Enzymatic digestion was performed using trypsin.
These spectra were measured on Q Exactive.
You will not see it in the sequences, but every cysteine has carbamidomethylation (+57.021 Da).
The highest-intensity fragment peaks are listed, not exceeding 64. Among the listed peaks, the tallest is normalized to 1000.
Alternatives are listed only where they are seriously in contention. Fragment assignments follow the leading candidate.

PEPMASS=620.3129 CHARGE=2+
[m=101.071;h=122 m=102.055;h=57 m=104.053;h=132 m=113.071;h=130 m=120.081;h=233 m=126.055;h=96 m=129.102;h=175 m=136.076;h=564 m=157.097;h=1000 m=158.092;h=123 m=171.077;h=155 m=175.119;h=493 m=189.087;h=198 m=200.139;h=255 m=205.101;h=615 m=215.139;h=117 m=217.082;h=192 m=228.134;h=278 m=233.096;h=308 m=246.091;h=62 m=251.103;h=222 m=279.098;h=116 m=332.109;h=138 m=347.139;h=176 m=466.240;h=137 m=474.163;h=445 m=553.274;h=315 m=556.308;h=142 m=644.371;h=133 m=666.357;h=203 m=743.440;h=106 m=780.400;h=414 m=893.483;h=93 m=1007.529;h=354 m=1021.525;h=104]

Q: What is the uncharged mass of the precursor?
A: Evaluating 2 × (m/z − 1.00728) gives 1238.611 Da.

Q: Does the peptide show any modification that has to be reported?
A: Negative.

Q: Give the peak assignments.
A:
- y(1) +R, 175.119
- y(4) +AGY, 466.240
- y(5) +S, 553.274
- y(6) +L, 666.357
- y(7) +N, 780.400
- y(8) +L, 893.483
- y(9) +N, 1007.529
- b(2) +TM, 233.096
- b(3) +N, 347.139
- y(1)-NH3, 158.092
- a(2), 205.101
- int. NL-CO, 200.139
- int. NL, 228.134
- int. MN, 246.091
- immonium M, 104.053
- immonium Y, 136.076

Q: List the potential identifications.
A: TMNLNLSAGYR, 99%

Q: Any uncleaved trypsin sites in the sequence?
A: No site was missed.

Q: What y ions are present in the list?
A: y1, y4, y5, y6, y7, y8 and y9.